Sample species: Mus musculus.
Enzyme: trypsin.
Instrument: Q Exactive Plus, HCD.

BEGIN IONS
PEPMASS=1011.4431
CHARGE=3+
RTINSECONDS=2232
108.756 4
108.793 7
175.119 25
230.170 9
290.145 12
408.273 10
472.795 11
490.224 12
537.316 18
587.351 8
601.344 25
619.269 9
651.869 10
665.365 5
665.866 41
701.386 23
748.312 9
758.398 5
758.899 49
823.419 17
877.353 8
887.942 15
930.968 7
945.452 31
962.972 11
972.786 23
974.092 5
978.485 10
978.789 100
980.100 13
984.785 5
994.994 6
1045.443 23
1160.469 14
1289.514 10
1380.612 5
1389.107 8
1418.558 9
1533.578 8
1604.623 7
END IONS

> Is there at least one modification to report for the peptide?
Yes. Present: a TMT 6/10/11-plex tag on the N-terminus, a TMT 6/10/11-plex tag on K1 and phosphorylation on S14.

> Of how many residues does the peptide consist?
Peptide length = 21 residues.

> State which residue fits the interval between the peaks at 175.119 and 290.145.
The peaks are 115.026 apart, matching aspartate (D) with residue mass 115.027.

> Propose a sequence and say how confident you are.
(+229.16)-K(+229.16)VEEEQEADEEDVS(+79.97)EEEAEDR (confident)

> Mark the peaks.
y1 (175.119); y2 (290.145); y4 (490.224); y5 (619.269); y6 (748.312); y7 (877.353); b3^2 (408.273); b4^2 (472.795); b5^2 (537.316); b6^2 (601.344); b7^2 (665.866); b8^2 (701.386); b9^2 (758.899); b10^2 (823.419); b11^2 (887.942); b12^2 (945.452); b13^2 (994.994); y9-98 (1045.443); y10-98 (1160.469); y11-98 (1289.514); y12-98 (1418.558); y13-98 (1533.578); y14-98 (1604.623); b20-98^2 (1380.612); precursor-98^3 (978.789); cleaved tag (230.170)

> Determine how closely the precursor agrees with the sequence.
We calculate m/z 1011.4430, so the error is +0.1 ppm.

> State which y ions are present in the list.
y1, y2, y4, y5, y6 and y7.

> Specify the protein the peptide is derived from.
Thioredoxin-related transmembrane protein 1 (Tmx1, Q8VBT0), residues 232 to 252.